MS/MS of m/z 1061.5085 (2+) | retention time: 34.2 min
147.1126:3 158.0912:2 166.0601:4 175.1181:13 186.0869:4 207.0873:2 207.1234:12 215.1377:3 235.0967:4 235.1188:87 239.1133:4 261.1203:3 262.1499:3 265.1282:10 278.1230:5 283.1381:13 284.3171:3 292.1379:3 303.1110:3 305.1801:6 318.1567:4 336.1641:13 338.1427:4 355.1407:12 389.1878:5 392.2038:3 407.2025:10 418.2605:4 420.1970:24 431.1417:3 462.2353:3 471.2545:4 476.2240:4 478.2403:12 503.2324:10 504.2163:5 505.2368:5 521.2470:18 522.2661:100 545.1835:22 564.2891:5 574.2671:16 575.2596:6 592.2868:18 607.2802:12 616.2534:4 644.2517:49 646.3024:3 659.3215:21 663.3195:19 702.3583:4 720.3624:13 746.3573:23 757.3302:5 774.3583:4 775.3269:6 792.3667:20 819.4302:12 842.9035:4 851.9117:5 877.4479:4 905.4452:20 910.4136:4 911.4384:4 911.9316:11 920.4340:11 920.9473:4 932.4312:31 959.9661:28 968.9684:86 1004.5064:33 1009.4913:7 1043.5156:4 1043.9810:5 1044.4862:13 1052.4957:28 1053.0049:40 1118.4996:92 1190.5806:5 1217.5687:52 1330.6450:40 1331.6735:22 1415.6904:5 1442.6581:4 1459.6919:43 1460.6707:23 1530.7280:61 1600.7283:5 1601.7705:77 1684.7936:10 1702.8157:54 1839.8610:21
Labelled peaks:
a2 158.0912
y1 175.1181
b2 186.0869
int. PH-CO 207.1234
int. PH 235.1188
int. HT 239.1133
int. PY 261.1203
y2 262.1499
b3-H2O 265.1282
b3 283.1381
int. PHT-H2O 318.1567
int. PHT 336.1641
a4 392.2038
y3-H2O 407.2025
b4 420.1970
int. PHTAA 478.2403
b5-H2O 503.2324
b5-NH3 504.2163
y4-NH3 505.2368
b5 521.2470
y4 522.2661
a6 564.2891
b6-H2O 574.2671
b6-NH3 575.2596
b6 592.2868
int. PHTAAE 607.2802
b7-NH3 646.3024
y5 659.3215
b7 663.3195
y6 746.3573
b8-H2O 774.3583
b8-NH3 775.3269
b8 792.3667
y15-H2O^2 842.9035
y15^2 851.9117
a9 877.4479
b9 905.4452
y16-H2O^2 911.4384
y16-NH3^2 911.9316
y16^2 920.4340
y7 932.4312
y17-H2O^2 959.9661
y17^2 968.9684
b10 1004.5064
b11-H2O 1043.5156
precursor-H2O^2 1052.4957
precursor-NH3^2 1053.0049
y9 1118.4996
b12 1190.5806
y10 1217.5687
y11 1330.6450
y12-NH3 1442.6581
y12 1459.6919
y13 1530.7280
b15 1600.7283
y14 1601.7705
y15-H2O 1684.7936
y15 1702.8157
y16 1839.8610
Candidate: NAPHTAAELVGEWSHPYSR [0.99]
Molecular formula: C94H136N28O29 | Precursor error: -0.2 ppm | Bond coverage: 15 of 18 | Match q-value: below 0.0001 | Residues the ladder does not order: N1-A2, G11-E12, P16-Y17

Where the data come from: The sample was digested using trypsin. The spectra were recorded on Q Exactive.